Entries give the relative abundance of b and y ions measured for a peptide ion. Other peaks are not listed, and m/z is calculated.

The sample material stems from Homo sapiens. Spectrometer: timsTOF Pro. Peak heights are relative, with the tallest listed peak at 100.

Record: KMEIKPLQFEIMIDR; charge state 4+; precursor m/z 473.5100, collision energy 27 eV
picco 389.185 int. 84 b3
picco 403.230 int. 100 y3
picco 502.269 int. 45 b4
picco 534.270 int. 63 y4
picco 630.364 int. 52 b5
picco 647.354 int. 44 y5
picco 776.397 int. 60 y6

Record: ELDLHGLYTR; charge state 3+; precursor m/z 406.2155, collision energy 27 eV
picco 276.167 int. 48 y2
picco 373.701 int. 63 y6(2+)
picco 439.230 int. 50 y3
picco 471.240 int. 36 b8(2+)
picco 552.314 int. 34 y4
picco 609.336 int. 100 y5
picco 746.394 int. 42 y6
picco 859.478 int. 54 y7

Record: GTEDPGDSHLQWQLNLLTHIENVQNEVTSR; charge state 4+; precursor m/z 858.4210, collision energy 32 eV
picco 353.180 int. 7 y6(2+)
picco 363.199 int. 100 y3
picco 403.146 int. 31 b4
picco 557.220 int. 37 b6
picco 591.310 int. 47 y5
picco 705.353 int. 9 y6
picco 726.313 int. 7 b13(2+)
picco 782.855 int. 66 b14(2+)
picco 820.424 int. 44 y14(2+)
picco 833.411 int. 67 y7
picco 1046.522 int. 15 y9

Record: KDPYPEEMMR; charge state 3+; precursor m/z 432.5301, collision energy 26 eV
picco 244.129 int. 74 b2
picco 306.159 int. 21 y2
picco 341.182 int. 43 b3
picco 348.146 int. 31 y5(2+)
picco 437.200 int. 65 y3
picco 504.245 int. 37 b4
picco 566.242 int. 100 y4
picco 601.298 int. 8 b5
picco 695.285 int. 36 y5
picco 730.341 int. 40 b6
picco 792.338 int. 81 y6
picco 955.401 int. 41 y7

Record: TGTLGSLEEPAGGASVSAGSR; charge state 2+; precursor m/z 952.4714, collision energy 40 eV
picco 517.262 int. 100 b6
picco 630.346 int. 24 b7
picco 663.342 int. 50 y7
picco 759.388 int. 81 b8
picco 1016.512 int. 33 y12
picco 1056.521 int. 45 b11